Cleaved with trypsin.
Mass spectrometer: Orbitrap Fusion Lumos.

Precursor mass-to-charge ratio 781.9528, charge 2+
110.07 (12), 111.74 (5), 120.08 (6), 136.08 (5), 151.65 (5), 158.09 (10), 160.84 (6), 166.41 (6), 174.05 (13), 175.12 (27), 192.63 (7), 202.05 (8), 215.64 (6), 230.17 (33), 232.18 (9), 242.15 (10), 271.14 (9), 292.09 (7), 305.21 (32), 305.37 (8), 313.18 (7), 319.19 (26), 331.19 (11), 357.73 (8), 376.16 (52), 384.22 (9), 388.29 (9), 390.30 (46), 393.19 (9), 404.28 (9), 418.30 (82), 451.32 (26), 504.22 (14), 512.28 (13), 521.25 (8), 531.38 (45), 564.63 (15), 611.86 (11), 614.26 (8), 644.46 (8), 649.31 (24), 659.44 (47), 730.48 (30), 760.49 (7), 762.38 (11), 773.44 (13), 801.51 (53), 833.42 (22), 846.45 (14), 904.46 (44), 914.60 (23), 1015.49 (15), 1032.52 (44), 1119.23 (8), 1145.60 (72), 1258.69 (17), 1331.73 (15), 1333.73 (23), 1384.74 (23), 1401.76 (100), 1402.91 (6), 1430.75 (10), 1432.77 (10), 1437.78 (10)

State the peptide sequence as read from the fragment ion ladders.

A precursor at m/z 781.9528 with charge 2+ means a neutral mass of 1561.891 Da.

Beginning at water plus a proton (19.018), read the y ions from the C-terminus:
y1 175.12: +156.10 = R
y ion 393.19: +218.07 = a gap that fits A + M(+15.99), or M + S (order open)
y ion 521.25: +128.06 = Q
y ion 649.31: +128.06 = Q
y ion 762.38: +113.07 = L/I
y ion 833.42: +71.04 = A
y ion 904.46: +71.04 = A
y ion 1032.52: +128.06 = Q
y ion 1145.60: +113.08 = L/I
From the last y ion to the intact peptide (MH+): 417.30 = L/I with the terminal +304.21

Here is the b series, read from the N-terminus and starting from a proton (1.007):
b1 418.30: +417.29 = L/I with the terminal +304.21
b2 531.38: +113.08 = L/I
b3 659.44: +128.06 = Q
b4 730.48: +71.04 = A
b5 801.51: +71.03 = A
b6 914.60: +113.09 = L/I

What the steps support is (tmtpro)-LLQAALQQ[218.07 Da]R; they leave the rest open. Any L could be I.

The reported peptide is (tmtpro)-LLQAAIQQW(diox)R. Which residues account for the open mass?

W(diox) weighs 218.069, for the gap of 218.07.
Its calculated mass is 1561.890 Da, and the precursor gives 1561.891.

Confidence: 90%
Peak annotations:
m/z 418.30: b1
m/z 1145.60: y9
m/z 801.51: b5
m/z 376.16: y2-NH3
m/z 659.44: b3
m/z 390.30: a1
m/z 531.38: b2
m/z 904.46: y7
m/z 1032.52: y8
m/z 305.21: intact tag
m/z 730.48: b4
m/z 175.12: y1
m/z 649.31: y4
m/z 914.60: b6
m/z 833.42: y6
m/z 1015.49: y8-NH3
m/z 504.22: y3-NH3
m/z 773.44: prec-NH3++
m/z 762.38: y5
m/z 242.15: internal LQ
m/z 158.09: y1-NH3
m/z 393.19: y2
m/z 271.14: internal QAA
m/z 384.22: internal LQAA
m/z 521.25: y3
m/z 313.18: internal LQA